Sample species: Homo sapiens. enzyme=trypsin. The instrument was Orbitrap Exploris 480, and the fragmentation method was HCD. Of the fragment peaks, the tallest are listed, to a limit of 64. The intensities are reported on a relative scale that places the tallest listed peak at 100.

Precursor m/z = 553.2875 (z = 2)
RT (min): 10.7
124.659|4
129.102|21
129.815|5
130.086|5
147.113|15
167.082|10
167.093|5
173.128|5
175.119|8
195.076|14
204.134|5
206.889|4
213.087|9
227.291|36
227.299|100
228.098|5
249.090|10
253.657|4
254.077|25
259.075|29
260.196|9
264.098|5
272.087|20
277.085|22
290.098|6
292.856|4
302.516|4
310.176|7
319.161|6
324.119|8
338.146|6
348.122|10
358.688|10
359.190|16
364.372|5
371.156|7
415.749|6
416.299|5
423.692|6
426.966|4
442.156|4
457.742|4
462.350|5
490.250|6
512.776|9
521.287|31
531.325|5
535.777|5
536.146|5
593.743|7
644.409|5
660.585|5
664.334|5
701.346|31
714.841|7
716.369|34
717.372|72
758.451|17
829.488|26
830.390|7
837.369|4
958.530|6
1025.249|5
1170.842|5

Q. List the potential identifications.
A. M[Oxidation]EANIDRIK
Confidence: confident

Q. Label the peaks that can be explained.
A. 129.102 -> y1-H2O | 130.086 -> y1-NH3 | 147.113 -> y1 | 213.087 -> b2-CH4SO | 249.090 -> a2 | 259.075 -> b2-H2O | 260.196 -> y2 | 277.085 -> b2 | 348.122 -> b3 | 416.299 -> y3 | 423.692 -> b7++ | 521.287 -> parent-CH4SO++ | 531.325 -> y4 | 644.409 -> y5 | 758.451 -> y6 | 829.488 -> y7 | 958.530 -> y8

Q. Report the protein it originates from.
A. Guanine nucleotide-binding protein G(I)/G(S)/G(O) subunit gamma-2 (GNG2, P59768), residues 21 to 29.

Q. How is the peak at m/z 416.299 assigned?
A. Identity of m/z 416.299: y3 - the last 3 residues (RIK), charge 1+.